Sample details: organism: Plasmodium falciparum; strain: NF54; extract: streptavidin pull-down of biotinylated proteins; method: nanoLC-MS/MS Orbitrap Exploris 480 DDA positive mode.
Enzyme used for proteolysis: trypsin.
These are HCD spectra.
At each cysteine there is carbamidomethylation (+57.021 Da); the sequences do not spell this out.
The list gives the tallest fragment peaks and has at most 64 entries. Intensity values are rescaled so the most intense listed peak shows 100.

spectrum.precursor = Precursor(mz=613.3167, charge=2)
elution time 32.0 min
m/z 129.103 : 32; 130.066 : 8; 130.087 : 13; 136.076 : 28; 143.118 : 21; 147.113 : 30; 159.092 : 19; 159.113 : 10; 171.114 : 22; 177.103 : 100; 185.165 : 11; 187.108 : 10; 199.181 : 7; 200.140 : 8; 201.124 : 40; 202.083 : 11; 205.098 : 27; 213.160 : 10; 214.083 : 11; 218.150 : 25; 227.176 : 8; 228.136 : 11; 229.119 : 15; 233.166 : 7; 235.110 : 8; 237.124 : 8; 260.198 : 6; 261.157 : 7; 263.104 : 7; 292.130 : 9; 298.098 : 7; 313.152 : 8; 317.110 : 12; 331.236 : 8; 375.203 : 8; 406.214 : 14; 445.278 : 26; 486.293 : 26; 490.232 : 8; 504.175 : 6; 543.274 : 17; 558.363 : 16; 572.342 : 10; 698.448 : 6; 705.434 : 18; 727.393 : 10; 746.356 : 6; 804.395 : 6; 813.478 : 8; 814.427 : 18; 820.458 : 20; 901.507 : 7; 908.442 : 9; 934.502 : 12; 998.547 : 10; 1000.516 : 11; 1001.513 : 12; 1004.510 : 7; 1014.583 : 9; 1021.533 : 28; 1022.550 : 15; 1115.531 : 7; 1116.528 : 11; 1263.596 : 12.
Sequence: GFSNDFINIAK (0.99)
Precursor error: +4.0 ppm
Intensity explained: 52%
Bond coverage: 9 of 10
Precursor neutral mass: 1224.619 Da
Identified fragments:
129.103: y1-H2O
130.087: y1-NH3
147.113: y1
177.103: a2
200.140: y2-H2O
201.124: y2-NH3
202.083: SN internal
205.098: b2
218.150: y2
228.136: IN internal
235.110: FS internal
263.104: DF internal
292.130: b3
317.110: SND internal
331.236: y3
375.203: FIN internal
445.278: y4
490.232: NDFI internal
504.175: b5-NH3
558.363: y5
705.434: y6
820.458: y7
934.502: y8
1004.510: y9-NH3
1021.533: y9